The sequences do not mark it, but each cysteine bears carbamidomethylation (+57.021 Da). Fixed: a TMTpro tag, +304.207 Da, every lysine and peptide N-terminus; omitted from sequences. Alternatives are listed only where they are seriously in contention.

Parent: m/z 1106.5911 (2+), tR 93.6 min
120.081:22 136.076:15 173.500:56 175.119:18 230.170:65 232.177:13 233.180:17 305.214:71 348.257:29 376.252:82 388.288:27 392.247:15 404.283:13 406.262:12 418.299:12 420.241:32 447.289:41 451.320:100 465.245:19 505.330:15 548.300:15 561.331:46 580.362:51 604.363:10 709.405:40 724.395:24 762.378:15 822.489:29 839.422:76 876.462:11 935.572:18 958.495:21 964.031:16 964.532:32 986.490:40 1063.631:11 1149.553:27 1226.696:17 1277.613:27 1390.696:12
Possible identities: {"AANYDFYQLLEEK": 0.99}
Modifications: only the fixed ones | Chemical formula: C90[13C]14H156N18[15N]4O30 | Calculated mass: 2211.1709 Da | Intensity explained: 66% | Backbone bonds with an ion: 12 of 12 | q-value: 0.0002 | Order taken from the database: none
Peaks accounted for: Imm-F (120.08), Imm-Y (136.08), cleaved tag (305.21), a1 (348.26), b1 (376.25), b2 (447.29), y1 (451.32), b3 (561.33), y2 (580.36), y3 (709.41), b4 (724.40), y4 (822.49), b5 (839.42), y5 (935.57), a6 (958.50), b6 (986.49), y6 (1063.63), b7 (1149.55), y7 (1226.70), b8 (1277.61), b9 (1390.70)

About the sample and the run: The sample under study is from Rattus norvegicus. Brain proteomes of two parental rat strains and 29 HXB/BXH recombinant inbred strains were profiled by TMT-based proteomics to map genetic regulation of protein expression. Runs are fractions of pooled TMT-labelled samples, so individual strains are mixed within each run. Whole brain lysed in urea, Lys-C and trypsin digestion, 11-plex or 16-plex TMT labelling, offline basic reversed-phase fractionation, acidic LC-MS/MS on Orbitrap Fusion. Conditions of this sample: material: whole brain. enzyme=trypsin. MS2 spectra: HCD, acquired on Orbitrap Fusion.